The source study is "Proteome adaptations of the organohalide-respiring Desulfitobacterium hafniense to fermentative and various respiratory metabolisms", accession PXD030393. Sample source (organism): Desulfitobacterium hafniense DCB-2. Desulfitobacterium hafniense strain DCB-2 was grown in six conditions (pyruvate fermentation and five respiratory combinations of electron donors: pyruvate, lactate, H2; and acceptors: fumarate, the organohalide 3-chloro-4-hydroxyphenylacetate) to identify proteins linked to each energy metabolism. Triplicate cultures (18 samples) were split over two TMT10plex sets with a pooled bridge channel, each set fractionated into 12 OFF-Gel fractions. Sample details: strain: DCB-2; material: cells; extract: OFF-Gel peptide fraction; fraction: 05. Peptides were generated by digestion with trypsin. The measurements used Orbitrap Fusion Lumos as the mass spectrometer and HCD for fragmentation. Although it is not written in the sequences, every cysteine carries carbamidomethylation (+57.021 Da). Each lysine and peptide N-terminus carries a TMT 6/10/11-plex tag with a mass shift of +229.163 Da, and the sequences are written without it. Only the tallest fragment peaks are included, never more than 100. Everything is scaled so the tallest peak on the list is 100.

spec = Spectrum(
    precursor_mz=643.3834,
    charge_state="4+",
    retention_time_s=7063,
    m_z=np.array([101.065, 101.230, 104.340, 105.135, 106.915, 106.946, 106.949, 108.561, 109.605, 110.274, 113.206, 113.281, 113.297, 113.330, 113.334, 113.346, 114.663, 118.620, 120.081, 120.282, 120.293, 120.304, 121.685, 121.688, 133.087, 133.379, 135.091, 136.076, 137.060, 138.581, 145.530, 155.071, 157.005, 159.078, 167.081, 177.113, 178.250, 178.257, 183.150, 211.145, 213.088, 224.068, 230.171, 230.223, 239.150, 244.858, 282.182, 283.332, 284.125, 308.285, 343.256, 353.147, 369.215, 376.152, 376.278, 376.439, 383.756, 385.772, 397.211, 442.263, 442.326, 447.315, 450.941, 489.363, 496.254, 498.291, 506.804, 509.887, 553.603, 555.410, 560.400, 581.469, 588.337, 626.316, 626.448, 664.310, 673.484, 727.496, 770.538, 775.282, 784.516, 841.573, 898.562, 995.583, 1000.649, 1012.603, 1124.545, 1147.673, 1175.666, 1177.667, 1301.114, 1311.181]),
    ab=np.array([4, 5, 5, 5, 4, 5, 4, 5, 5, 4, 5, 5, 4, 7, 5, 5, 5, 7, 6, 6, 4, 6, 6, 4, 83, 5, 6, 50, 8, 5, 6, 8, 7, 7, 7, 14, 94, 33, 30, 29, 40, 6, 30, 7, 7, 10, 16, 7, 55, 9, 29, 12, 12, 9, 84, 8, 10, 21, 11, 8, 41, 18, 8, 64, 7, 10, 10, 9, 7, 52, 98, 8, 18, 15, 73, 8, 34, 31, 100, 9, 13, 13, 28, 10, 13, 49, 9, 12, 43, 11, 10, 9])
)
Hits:
* IVLATGNNYPDALSAAPLALK: firm
Calculated monoisotopic mass: 2569.4885 Da | Precursor mass error: +6.2 ppm | Intensity explained: 61% | Bond coverage: 15 of 20 | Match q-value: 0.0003 | Source protein: Ig domain protein group 2 domain protein (Dhaf_4476, B8FWI0) | Residues: 304-324 | Organism: Desulfitobacterium hafniense
Peaks accounted for:
376.278	y1
489.363	y2
560.400	y3
673.484	y4
770.538	y5
385.772	y5^2
841.573	y6
343.256	b1
442.326	b2
555.410	b3
626.448	b4
727.496	b5
784.516	b6
898.562	b7
1012.603	b8
1175.666	b9
995.583	b8-17
1147.673	a9
159.078	internal TG
183.150	internal PL-28
211.145	internal PL
213.088	internal PD
282.182	internal APL
284.125	internal PDA
376.152	internal YPD
397.211	internal PDAL
136.076	imm. Y
230.171	cleaved tag